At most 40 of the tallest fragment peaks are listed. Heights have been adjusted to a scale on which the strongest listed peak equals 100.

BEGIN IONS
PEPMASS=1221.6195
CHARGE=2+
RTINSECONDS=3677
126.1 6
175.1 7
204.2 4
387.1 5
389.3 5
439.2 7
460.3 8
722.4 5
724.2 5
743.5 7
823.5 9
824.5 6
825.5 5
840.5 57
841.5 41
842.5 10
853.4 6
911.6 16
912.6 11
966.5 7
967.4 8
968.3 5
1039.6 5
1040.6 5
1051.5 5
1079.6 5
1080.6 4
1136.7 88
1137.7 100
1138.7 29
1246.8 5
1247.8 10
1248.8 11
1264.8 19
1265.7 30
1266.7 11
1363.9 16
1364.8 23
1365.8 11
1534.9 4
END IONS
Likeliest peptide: ILEDC[+57.0215]YN[+0.9840]GIVQPGAAPPSVATLR
Estimated confidence: 0.75
Also possible: something unlisted, 0.25
Precursor neutral mass: 2441.224 Da
Peak labels: y1 (175.1) | y3 (389.3) | y4 (460.3) | y7 (743.5) | y8-NH3 (823.5) | y8-NH3 M+1 (824.5) | y8 (840.5) | y9 (911.6) | y9 M+1 (912.6) | b8 (966.5) | y11 (1039.6) | a9 (1051.5) | b9 (1079.6) | b9 M+1 (1080.6) | y12 (1136.7) | y13-H2O (1246.8) | y13-NH3 (1247.8) | y13 (1264.8) | y14 (1363.9)

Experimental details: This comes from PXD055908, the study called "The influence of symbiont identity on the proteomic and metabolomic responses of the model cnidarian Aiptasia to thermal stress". Origin (species): Exaiptasia diaphana. Experimental condition: material: host tissue fraction (symbionts removed). The digest was prepared with trypsin. MS/MS on Orbitrap Fusion Lumos, fragmentation by HCD. Fragments were measured at unit resolution, so match them within 0.5 m/z.